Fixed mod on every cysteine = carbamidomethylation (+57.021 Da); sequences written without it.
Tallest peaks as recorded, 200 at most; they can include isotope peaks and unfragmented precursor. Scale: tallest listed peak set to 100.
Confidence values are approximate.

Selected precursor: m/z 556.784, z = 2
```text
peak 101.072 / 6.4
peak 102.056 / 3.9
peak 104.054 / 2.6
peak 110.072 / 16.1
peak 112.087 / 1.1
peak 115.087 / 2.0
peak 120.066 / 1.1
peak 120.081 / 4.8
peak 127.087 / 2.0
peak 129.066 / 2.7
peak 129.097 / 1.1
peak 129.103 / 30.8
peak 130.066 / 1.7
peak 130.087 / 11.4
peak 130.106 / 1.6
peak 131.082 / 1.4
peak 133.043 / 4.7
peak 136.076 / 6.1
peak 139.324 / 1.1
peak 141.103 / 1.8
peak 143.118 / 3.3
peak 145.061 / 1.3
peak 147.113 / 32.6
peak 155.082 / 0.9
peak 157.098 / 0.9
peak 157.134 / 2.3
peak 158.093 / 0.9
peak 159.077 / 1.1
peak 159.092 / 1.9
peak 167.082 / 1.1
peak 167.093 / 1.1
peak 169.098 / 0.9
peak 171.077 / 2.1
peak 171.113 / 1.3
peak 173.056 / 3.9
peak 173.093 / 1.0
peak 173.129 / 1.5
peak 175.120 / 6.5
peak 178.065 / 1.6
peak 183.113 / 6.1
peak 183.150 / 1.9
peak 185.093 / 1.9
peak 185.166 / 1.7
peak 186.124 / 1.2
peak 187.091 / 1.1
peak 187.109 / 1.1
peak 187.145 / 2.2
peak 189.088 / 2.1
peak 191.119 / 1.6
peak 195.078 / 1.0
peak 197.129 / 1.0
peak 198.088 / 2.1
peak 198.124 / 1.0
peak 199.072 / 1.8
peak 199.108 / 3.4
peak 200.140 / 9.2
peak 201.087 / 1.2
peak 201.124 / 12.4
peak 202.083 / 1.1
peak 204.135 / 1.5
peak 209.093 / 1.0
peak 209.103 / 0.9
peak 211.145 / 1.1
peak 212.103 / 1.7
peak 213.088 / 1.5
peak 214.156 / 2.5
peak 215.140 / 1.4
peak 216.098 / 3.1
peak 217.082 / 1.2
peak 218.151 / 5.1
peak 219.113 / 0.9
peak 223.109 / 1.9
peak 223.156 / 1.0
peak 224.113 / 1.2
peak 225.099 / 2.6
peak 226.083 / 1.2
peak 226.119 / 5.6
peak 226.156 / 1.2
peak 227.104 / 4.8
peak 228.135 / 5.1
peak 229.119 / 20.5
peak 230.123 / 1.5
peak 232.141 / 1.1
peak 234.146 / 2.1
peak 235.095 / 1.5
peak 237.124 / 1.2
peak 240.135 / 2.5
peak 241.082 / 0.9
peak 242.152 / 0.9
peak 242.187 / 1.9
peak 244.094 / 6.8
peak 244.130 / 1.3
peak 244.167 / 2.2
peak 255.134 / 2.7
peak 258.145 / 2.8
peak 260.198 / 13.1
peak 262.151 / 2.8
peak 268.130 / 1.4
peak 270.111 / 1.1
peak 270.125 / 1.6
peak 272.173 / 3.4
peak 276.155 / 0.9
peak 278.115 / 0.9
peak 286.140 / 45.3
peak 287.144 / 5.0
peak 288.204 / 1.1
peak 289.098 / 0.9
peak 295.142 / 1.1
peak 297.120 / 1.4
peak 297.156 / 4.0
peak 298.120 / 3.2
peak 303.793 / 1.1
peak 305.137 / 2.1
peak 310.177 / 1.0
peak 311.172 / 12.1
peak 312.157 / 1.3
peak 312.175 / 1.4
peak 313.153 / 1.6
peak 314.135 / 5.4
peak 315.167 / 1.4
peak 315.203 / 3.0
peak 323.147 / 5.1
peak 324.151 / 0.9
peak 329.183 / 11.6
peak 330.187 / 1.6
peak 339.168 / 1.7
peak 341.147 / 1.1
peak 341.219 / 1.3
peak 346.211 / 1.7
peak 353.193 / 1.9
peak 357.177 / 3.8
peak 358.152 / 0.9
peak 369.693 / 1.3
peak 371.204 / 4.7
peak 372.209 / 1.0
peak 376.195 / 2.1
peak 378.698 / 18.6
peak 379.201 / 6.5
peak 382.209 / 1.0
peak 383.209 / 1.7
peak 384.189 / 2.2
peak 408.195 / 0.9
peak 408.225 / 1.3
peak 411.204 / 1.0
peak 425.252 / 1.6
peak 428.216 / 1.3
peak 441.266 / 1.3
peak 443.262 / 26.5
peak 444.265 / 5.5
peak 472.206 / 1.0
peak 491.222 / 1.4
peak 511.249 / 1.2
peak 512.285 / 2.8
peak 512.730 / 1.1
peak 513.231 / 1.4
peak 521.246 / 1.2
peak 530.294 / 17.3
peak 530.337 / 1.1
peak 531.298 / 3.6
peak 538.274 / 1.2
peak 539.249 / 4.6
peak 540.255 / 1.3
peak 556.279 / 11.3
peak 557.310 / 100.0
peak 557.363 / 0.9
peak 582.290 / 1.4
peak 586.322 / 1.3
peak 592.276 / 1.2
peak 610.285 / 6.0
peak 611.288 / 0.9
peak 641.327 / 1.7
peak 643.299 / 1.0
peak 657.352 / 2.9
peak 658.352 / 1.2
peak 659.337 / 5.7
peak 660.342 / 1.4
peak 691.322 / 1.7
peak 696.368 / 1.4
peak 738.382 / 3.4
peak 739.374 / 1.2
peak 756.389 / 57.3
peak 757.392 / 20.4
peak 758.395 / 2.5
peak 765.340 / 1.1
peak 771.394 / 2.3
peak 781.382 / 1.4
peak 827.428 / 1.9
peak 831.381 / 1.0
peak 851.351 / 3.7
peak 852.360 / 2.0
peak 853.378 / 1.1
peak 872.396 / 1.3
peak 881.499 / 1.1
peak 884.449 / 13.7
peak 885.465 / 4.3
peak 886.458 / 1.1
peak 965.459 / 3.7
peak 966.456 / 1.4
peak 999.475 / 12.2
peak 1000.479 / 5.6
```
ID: IDGAPESPQAK
Reliability: 99%
Mods: none
Chemical formula: C47H77N13O18
Share of listed intensity explained: 56%
Bond coverage: 10 of 10
Neutral mass: 1111.553 Da
Specificity: one end was not made by the enzyme
Fragment annotation: 101.072 Imm-Q, 102.056 Imm-E, 129.066 int. GA, 129.103 y1-H2O, 130.087 y1-NH3, 130.106 y1-H2O iso1, 141.103 int. AP-CO, 145.061 int. DG-CO, 147.113 y1, 157.098 int. SP-CO, 167.082 int. SP-H2O, 169.098 int. AP, 173.056 int. DG, 185.093 int. SP, 189.088 int. ES-CO, 198.124 int. PQ-CO, 199.072 int. ES-H2O, 199.108 int. PE-CO, 200.140 y2-H2O, 201.124 a2, 209.093 int. PE-H2O, 217.082 int. ES, 218.151 y2, 226.119 int. PQ, 227.104 int. PE, 229.119 b2, 230.123 b2 iso1, 244.094 int. DGA, 258.145 a3, 268.130 b3-H2O, 286.140 b3, 287.144 b3 iso1, 295.142 int. SPQ-H2O, 297.156 int. PQA, 313.153 int. SPQ, 314.135 int. PES, 329.183 y3-NH3, 330.187 y3-NH3 iso1, 339.168 b4-H2O, 341.147 int. DGAP, 346.211 y3, 357.177 b4, 369.693 y7-H2O++, 378.698 y7++, 379.201 y7++ iso1, 384.189 int. SPQA, 425.252 y4-H2O, 443.262 y4, 444.265 y4 iso1, 512.285 y5-H2O, 530.294 y5, 531.298 y5 iso1, 539.249 int. PESPQ, 540.255 int. PESPQ iso1, 610.285 int. PESPQA, 611.288 int. PESPQA iso1, 641.327 y6-H2O, 659.337 y6, 660.342 y6 iso1, 738.382 y7-H2O, 756.389 y7, 757.392 y7 iso1, 758.395 y7 iso2, 827.428 y8, 884.449 y9, 999.475 y10, 1000.479 y10 iso1

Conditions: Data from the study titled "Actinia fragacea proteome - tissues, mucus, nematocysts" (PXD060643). The origin of the sample is Actinia fragacea. Sample conditions: extract: SDT buffer protein extract, trypsin digest. Proteins were subjected to digestion with trypsin. Instrument = Q Exactive HF; fragmentation = HCD.